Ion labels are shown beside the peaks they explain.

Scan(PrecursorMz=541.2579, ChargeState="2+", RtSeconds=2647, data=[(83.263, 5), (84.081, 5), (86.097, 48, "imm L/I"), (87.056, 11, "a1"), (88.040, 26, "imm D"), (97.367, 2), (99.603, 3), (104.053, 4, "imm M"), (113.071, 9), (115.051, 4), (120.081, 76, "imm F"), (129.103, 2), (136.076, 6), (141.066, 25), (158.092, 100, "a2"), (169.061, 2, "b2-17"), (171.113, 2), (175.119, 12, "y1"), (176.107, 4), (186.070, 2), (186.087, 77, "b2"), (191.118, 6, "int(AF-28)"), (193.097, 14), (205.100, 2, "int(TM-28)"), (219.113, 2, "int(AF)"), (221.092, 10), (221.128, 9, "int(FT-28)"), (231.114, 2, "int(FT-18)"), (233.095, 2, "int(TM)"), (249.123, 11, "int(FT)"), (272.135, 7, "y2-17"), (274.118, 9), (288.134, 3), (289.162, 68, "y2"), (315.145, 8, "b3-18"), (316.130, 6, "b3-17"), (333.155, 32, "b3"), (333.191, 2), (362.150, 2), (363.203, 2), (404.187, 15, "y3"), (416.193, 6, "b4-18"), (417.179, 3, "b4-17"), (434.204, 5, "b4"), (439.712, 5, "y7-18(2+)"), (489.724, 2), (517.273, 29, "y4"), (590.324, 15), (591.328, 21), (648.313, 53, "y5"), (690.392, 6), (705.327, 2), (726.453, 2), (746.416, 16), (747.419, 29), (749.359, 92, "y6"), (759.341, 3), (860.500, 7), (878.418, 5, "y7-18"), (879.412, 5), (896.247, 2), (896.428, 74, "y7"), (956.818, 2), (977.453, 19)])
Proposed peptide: NAFTMIDNR
Match confidence: almost certain
Modifications: none
Formula: C45H72N14O15S
Calculated mass: 1080.5022 Da
Precursor error: -0.9 ppm
Matched intensity: 77%
Cleavages seen: 7 of 8
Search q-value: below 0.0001
Observed mass: 1080.501 Da
Order taken from the database: N1-A2

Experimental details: Material from Paracoccus denitrificans SD1 was analysed. Recorded for this sample: material: cells. Digested with trypsin. Instrument: Orbitrap Exploris 480 (fragmentation by HCD).